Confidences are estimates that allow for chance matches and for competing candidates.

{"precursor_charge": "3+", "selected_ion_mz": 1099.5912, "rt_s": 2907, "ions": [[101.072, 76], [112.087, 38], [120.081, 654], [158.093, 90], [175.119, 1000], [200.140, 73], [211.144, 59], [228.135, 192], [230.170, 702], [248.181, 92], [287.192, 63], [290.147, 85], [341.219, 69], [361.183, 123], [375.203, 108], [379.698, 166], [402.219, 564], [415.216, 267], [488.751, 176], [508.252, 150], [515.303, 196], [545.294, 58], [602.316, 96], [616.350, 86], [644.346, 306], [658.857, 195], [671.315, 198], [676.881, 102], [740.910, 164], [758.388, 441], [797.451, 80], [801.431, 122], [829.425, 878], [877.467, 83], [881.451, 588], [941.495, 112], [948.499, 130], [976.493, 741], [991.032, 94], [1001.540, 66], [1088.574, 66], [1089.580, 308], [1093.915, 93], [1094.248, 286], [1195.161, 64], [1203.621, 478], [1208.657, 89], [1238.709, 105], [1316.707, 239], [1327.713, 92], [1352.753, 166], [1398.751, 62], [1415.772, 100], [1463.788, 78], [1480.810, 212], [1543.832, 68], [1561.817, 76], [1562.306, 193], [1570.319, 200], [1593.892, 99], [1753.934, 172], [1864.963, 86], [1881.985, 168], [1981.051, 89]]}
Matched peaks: y1 at 175.119; b6 at 829.425; b7 at 976.493; tag ion at 230.170; immonium F at 120.081; y7 at 881.451; b2 at 402.219; b9 at 1203.621; b5 at 758.388; b8 at 1089.580; b4 at 644.346; precursor-NH3+++ iso1 at 1094.248; b10 at 1316.707; y10 at 1480.810; y5 at 671.315; b3 at 515.303; b23++ iso1 at 1562.306; internal LN at 228.135; y12 at 1753.934; y13 at 1881.985; y9 at 1352.753; y10++ at 740.910; y4 at 508.252; a7 at 948.499; y3 at 361.183; a6 at 801.431; y13++ at 941.495; internal FLN at 375.203; y8 at 1238.709; y9++ at 676.881; b11 at 1415.772; y11 at 1593.892; y14++ at 991.032; precursor-NH3+++ at 1093.915; y1-NH3 at 158.093; y14 at 1981.051; b17++ at 1208.657; y13-NH3 at 1864.963; a4 at 616.350; y2 at 290.147; y12++ at 877.467; y11++ at 797.451; y10-NH3 at 1463.788; immonium Q at 101.072; b23++ at 1561.817; internal LN-CO at 200.140; internal LNL at 341.219; b12 at 1543.832; b1 at 287.192; b11-NH3 at 1398.751; internal PL at 211.144; immonium R-NH3 at 112.087
Putative peptide: [TMT6plex]-GDLENAFLNLVQC[Carbamidomethyl]IQNK[TMT6plex]PLYFADR [almost certain, 99%]
Molecular formula: C143[13C]8H236N36[15N]2O42S; Mass error: +2.7 ppm; Intensity explained: 88%; Cleavages seen: 22 of 23; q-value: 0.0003; Protein match: Annexin A2 (ANXA2, P07355); Location: 250-273; Protein's organism: Homo sapiens; Order not shown by the fragments: P18-L19

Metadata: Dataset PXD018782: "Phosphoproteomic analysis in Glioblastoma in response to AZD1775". The sample comes from Homo sapiens. Digest: trypsin. These are HCD spectra.